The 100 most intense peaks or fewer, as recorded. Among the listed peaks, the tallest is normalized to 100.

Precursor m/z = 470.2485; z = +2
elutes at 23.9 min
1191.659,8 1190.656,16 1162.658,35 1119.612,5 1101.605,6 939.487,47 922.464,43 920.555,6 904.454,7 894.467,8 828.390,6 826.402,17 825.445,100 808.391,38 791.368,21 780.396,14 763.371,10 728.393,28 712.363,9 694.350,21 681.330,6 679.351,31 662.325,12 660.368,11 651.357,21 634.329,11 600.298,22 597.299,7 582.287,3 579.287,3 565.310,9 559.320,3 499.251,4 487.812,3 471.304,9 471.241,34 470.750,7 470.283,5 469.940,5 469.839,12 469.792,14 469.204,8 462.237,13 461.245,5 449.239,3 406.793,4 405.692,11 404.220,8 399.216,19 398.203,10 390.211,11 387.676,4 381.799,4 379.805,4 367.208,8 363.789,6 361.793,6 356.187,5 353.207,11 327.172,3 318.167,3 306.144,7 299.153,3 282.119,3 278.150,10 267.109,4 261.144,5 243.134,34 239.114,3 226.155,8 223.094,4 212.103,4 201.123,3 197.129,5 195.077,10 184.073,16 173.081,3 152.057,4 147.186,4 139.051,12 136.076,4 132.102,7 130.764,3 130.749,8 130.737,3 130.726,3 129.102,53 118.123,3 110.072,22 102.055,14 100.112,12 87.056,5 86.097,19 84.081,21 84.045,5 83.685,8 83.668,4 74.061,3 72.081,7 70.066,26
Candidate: NPKTTHEL
Match confidence: 99%
Formula: C40H66N12O14 | Matched intensity: 49% | Bonds covered: 7 of 7 | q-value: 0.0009 | Protein match: U3 small nucleolar RNA-associated protein 25 homolog (UTP25, Q68CQ4) | Location: 209-216 | Species: Homo sapiens
Annotation: imm. P = 70.066, imm. T = 74.061, imm. E-H2O = 84.045, imm. K-NH3 = 84.081, imm. L/I = 86.097, a1 = 87.056, imm. E = 102.055, imm. H = 110.072, y1 = 132.102, b2-NH3 = 195.077, b2 = 212.103, y2-H2O = 243.134, y2 = 261.144, y6-NH3++ = 356.187, y3 = 398.203, y7-H2O++ = 404.220, precursor-H2O++ = 461.245, internal-TTHE = 469.204, y4 = 499.251, internal-PKTTH = 565.310, y5-H2O = 582.287, y5 = 600.298, a6 = 651.357, b6-NH3 = 662.325, b6 = 679.351, internal-PKTTHE = 694.350, y6 = 728.393, a7 = 780.396, b7-NH3 = 791.368, b7 = 808.391, y7 = 825.445, precursor = 939.487

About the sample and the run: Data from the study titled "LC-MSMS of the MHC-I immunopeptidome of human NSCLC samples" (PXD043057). Taxon: Homo sapiens. The sample: material: lung tumor tissue; clinical group: non-small cell lung carcinoma; extract: MHC class I immunoprecipitation (W6/32), eluted peptides. These are peptides measured without any protease digest. The measurements were made on orbitrap.